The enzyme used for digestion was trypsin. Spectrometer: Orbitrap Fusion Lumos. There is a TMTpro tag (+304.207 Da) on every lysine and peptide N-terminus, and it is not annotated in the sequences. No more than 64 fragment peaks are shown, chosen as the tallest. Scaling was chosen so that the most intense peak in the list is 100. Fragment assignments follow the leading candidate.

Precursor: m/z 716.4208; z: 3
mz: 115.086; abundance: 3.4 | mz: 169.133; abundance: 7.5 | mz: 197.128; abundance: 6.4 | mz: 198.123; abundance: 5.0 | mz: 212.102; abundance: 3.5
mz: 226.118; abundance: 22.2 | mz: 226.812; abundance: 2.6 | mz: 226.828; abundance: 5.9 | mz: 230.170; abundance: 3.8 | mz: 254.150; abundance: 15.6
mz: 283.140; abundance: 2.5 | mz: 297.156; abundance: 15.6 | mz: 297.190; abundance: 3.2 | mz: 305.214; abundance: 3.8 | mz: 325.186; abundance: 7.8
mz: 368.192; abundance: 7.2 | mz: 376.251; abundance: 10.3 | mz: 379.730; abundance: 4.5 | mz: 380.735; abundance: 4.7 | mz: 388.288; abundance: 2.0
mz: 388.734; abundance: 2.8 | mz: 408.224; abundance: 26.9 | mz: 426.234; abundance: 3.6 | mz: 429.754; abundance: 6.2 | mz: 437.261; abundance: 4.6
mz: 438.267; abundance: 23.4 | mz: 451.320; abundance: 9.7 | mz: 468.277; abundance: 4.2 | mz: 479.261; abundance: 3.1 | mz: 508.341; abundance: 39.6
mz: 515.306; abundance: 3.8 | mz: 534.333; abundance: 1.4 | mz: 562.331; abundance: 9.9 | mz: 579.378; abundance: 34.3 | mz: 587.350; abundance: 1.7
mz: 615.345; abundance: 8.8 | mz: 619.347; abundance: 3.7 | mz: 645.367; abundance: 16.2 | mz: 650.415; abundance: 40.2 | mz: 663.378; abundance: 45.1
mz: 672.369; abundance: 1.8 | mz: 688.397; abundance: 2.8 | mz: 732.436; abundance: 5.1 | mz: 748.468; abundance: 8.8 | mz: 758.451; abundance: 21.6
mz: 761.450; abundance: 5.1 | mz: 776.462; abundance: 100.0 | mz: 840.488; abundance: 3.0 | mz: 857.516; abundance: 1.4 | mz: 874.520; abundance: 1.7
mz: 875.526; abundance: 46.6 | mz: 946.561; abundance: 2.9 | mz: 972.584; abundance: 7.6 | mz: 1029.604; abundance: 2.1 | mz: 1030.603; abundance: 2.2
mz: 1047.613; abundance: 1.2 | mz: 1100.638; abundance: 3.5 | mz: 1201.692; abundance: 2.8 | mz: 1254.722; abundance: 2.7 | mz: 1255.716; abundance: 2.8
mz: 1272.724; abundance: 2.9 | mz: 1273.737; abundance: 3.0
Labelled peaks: 451.320 y_1 +K, 508.341 y_2 +G, 579.378 y_3 +A, 650.415 y_4 +A, 875.526 y_6 +PQ, 438.267 y_6^2, 946.561 y_7 +A, 1047.613 y_8 +T, 376.251 b_1 +A, 562.331 b_2 +W, 663.378 b_3 +T, 776.462 b_4 +I, 972.584 b_6 +PV, 1029.604 b_7 +G, 1100.638 b_8 +A, 1201.692 b_9 +T, 1272.724 b_10 +A, 761.450 y_5-NH3, 429.754 y_6-NH3^2, 515.306 y_8-H2O^2, 645.367 b_3-H2O, 758.451 b_4-H2O, 1254.722 b_10-H2O, 534.333 a_2, 748.468 a_4, 169.133 int. PV-CO, 197.128 int. PV, 198.123 int. PQ-CO, 226.118 int. PQ, 254.150 int. PVG, 297.156 int. APQ, 325.186 int. PVGA, 368.192 int. APQA, 426.234 int. PVGAT, 305.214 whole tag, 1030.603 b_7 13C, 1255.716 b_10-H2O 13C, 1273.737 b_10 13C
Interpretation: AWTIPVGATAPQAAGK, probability 0.99
Calculated mass: 2146.2396 Da
Error: +0.5 ppm
Intensity explained: 84%
Bonds covered: 13 of 15
Order not fixed by the main ion series: P5-V6, P11-Q12